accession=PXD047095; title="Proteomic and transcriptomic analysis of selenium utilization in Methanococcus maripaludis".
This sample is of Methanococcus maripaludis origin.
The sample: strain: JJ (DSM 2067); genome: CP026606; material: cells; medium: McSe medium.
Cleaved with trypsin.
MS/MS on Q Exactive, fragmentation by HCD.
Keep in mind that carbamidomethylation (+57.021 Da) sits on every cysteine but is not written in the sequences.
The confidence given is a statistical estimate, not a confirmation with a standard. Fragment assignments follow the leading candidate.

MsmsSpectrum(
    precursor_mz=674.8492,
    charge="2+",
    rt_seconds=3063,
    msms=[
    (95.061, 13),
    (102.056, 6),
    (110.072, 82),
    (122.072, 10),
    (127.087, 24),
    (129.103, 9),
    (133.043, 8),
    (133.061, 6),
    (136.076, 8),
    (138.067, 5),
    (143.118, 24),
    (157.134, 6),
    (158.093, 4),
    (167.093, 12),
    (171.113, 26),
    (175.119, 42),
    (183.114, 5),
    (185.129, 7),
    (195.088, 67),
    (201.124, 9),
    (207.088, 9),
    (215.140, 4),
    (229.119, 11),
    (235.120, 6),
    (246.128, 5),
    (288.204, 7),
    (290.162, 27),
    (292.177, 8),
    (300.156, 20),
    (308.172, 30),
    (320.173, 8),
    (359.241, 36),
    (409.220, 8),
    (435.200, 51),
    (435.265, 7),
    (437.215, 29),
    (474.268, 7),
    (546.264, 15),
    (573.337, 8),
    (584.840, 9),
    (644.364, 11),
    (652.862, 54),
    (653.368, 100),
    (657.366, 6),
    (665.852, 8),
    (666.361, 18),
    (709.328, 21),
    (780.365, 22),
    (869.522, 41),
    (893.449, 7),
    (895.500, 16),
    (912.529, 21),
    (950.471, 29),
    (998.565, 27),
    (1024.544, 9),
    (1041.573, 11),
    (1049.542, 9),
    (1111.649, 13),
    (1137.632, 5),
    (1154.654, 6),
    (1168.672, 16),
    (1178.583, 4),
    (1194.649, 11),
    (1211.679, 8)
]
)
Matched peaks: y1 = 175.119; y6 = 546.264; y7 = 709.328; y8 = 780.365; y9 = 893.449; y10 = 950.471; y11 = 1049.542; y12 = 1178.583; b2 = 171.113; b3 = 300.156; y1-17 = 158.093; a2 = 143.118; imm. E = 102.056; imm. Y = 136.076
ID: AVEVGLAYGGEAGR (confidence 99%)
PTMs: none
Share of listed intensity explained: 21%
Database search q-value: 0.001
Protein: Type 2 DNA topoisomerase 6 subunit B (top6B, A0A2L1C7T4)
Location: 510-523
Species: Methanococcus maripaludis
Precursor neutral mass: 1347.684 Da
Order taken from the database: A1-V2, G9-G13